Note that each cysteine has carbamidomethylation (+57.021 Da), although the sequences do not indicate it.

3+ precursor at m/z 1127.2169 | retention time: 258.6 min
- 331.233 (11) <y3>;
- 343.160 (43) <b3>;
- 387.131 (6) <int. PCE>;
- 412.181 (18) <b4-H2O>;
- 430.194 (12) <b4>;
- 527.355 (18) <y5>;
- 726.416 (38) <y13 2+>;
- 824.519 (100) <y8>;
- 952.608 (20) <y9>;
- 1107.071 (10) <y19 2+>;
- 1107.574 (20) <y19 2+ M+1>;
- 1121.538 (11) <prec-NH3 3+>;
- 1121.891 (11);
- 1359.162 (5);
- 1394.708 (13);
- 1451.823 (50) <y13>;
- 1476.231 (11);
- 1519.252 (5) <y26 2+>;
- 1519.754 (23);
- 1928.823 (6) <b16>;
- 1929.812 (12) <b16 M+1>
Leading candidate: NDLSYAENFLHMMFNTPCEIKPISPVLAK
Estimated probability: 90%
Explained intensity: 86%
Bond coverage: 8 of 28
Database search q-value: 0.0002
Species: Pseudomonas putida
Residues the ladder does not order: N1-L3, Y5-L10, H11-T16, P17-I20, P22-S24, P25-V26, L27-K29

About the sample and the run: Sample origin: Pseudomonas putida KT2440. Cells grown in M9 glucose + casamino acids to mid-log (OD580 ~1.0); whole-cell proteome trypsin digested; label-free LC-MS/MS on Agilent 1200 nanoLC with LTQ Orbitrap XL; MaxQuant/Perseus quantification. Sample conditions: strain: PaW85 (KT2440 isogenic); material: whole cells; genotype: truA deletion; medium: M9 glucose + casamino acids; time: mid-log phase. Enzymatic digestion was performed using trypsin. Note that the instrument was LTQ Orbitrap XL.